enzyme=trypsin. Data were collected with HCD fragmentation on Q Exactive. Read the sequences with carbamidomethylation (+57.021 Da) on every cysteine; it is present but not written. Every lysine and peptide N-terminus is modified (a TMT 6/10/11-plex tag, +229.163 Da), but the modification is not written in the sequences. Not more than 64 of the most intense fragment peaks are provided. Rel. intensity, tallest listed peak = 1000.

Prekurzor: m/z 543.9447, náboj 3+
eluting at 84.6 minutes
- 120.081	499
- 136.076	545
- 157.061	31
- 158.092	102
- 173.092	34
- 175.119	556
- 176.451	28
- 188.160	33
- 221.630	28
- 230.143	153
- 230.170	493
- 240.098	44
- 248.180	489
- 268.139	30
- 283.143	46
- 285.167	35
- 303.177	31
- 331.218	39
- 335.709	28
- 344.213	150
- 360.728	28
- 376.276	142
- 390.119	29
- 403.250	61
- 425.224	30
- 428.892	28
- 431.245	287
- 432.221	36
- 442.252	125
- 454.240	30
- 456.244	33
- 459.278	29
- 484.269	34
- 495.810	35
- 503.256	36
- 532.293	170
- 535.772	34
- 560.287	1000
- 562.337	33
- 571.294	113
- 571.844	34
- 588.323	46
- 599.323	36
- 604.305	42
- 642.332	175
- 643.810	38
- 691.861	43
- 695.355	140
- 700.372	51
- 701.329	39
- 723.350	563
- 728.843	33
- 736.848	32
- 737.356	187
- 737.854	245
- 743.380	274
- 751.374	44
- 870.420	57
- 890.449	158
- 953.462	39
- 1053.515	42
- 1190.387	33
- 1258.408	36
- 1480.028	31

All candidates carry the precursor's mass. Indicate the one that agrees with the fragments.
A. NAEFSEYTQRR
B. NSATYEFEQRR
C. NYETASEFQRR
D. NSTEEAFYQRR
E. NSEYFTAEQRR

E

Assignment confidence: 99%
Peak assignments:
120.081	immonium F
136.076	immonium Y
158.092	y1-NH3+
173.092	internal TA
175.119	y1+
221.630	y3-NH3++
230.143	y3++
230.170	whole tag
285.167	internal QR
331.218	y2+
344.213	b1+
403.250	a2+
431.245	b2+
442.252	y3-NH3+
454.240	y7++
459.278	y3+
532.293	a3+
535.772	y8++
560.287	b3+
571.294	y4-NH3+
588.323	y4+
642.332	y5-NH3+
643.810	y10++
695.355	a4+
723.350	b4+
743.380	y6-NH3+
870.420	b5+
890.449	y7-NH3+
953.462	b6-H2O+
1053.515	y8-NH3+